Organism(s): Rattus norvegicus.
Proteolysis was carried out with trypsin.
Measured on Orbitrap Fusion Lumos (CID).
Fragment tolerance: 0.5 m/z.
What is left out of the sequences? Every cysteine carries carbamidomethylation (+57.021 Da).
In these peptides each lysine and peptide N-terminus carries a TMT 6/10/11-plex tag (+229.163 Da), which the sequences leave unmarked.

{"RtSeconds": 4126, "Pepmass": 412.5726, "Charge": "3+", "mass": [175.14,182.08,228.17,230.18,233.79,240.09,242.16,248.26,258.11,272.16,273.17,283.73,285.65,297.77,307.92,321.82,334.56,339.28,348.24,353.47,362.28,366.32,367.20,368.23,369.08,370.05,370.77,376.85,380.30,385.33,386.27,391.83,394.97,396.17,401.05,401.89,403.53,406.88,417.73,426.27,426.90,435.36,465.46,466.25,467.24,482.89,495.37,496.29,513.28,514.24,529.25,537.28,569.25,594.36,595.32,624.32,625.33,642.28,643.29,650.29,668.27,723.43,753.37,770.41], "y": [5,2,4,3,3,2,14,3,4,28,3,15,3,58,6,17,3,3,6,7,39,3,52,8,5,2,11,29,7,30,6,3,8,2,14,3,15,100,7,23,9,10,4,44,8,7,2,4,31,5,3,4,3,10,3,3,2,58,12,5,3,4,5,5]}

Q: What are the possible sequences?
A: HVQEQLPR 99%

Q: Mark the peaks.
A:
parent-H2O 3+ 406.88
y5 642.28
b3 2+ 297.77
b1 367.20
b2 466.25
b4 2+ 362.28
y4 513.28
y3 385.33
y6-H2O 2+ 376.85
y2 272.16
b5 2+ or y7-H2O 2+ 426.27
y5 2+ 321.82
y5 isotope 643.29
b3 594.36
y7 2+ 435.36
b2 isotope 467.24
b6 2+ 482.89
y3 isotope 386.27
y4 isotope 514.24
y6 770.41
y1 175.14
b4 723.43
a1 339.28
b3 isotope 595.32

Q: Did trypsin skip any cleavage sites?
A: It has none.

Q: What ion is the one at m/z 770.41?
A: m/z 770.41 is assigned as y6, that is, the last 6 residues (QEQLPR), charge 1+.